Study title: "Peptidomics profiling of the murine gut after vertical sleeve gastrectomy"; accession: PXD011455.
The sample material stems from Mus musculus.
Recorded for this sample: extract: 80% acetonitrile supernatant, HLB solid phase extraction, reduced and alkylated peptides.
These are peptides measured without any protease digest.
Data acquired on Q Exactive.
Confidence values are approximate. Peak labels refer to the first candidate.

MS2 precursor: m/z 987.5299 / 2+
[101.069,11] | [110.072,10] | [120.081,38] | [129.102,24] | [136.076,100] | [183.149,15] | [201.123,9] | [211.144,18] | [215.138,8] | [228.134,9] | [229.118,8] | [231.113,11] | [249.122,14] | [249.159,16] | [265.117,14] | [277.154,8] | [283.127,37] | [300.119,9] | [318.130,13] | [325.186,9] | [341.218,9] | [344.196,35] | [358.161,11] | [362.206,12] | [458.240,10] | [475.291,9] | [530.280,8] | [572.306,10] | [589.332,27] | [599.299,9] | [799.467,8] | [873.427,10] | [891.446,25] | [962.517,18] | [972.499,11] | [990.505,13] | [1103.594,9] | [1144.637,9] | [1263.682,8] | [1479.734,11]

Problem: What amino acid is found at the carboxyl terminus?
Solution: That is threonine (T).

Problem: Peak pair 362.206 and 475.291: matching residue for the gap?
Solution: The gap comes to 113.085. The residue that fits is leucine or isoleucine (L/I), residue mass 113.084.

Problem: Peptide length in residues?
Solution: The peptide is 17 residues long.

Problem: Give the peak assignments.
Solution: 283.127 y2, 249.122 b2, 362.206 b3, 475.291 b4, 589.332 b5, 799.467 b7, 962.517 b8, 1263.682 b11, 265.117 y2-H2O, 231.113 b2-H2O, 344.196 b3-H2O, 572.306 b5-NH3, 1144.637 b10-H2O, 183.149 int PI-CO, 201.123 int SI, 211.144 int PI, 215.138 int TI, 228.134 int LN, 249.159 int IY-CO, 277.154 int IY, 300.119 int TTD-H2O, 318.130 int TTD, 325.186 int LNP, 341.218 int ILN, 120.081 imm F, 136.076 imm Y

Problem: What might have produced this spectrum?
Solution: FTILNPIYSITTDVLYT (confidence 99%)

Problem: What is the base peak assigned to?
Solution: That's imm Y at m/z 136.076, in other words the immonium ion of tyrosine.

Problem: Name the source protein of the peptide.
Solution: Heterogeneous nuclear ribonucleoprotein L (Hnrnpl, Q8R081), residues 194 to 210.